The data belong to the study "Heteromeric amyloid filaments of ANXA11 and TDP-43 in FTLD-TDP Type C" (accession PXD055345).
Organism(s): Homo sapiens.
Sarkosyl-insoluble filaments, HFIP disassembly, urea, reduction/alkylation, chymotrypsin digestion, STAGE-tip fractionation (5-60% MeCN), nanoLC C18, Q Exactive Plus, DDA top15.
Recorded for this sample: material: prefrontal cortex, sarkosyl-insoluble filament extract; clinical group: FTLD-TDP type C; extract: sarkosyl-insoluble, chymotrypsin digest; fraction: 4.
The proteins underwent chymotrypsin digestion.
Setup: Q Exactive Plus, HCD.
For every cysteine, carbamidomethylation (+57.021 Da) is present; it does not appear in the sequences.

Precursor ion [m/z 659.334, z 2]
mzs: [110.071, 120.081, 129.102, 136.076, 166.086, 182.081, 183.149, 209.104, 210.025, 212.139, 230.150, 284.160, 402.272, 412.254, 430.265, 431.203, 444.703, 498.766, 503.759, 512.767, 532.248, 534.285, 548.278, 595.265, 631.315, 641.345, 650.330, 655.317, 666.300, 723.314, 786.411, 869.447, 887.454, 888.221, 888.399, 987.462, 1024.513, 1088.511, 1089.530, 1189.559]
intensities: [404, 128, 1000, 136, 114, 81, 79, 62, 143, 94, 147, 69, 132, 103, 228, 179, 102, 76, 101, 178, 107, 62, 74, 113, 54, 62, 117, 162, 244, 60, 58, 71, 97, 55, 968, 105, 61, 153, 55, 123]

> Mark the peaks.
* 888.399 = y8
* 110.071 = H immonium
* 666.300 = int PCVTHA
* 430.265 = b4
* 431.203 = y4
* 512.767 = b9(2+)
* 1088.511 = y10
* 230.150 = b2
* 120.081 = F immonium
* 1189.559 = y11
* 650.330 = prec-H2O(2+)
* 166.086 = y1
* 595.265 = int PCVTH
* 532.248 = y5
* 987.462 = y9
* 412.254 = b4-H2O
* 444.703 = y8(2+)
* 503.759 = b9-H2O(2+)
* 887.454 = b8
* 212.139 = b2-H2O
* 548.278 = b10(2+)
* 869.447 = b8-H2O
* 209.104 = int HA
* 1024.513 = b9
* 786.411 = b7
* 631.315 = y6

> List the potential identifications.
KTTVPCVTHAGF
Reliability: 99%

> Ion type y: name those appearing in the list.
y1, y4, y5, y6, y8, y9, y10 and y11.

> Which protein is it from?
Isoform 2 of D-glutamate cyclase, mitochondrial (DGLUCY, Q7Z3D6-2), residues 152 to 163 (not unique: other genes encoding it, 1).

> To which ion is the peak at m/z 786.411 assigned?
Identity of m/z 786.411: b7 - the first 7 residues (KTTVPCV), charge 1+.

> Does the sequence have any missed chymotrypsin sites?
It has none.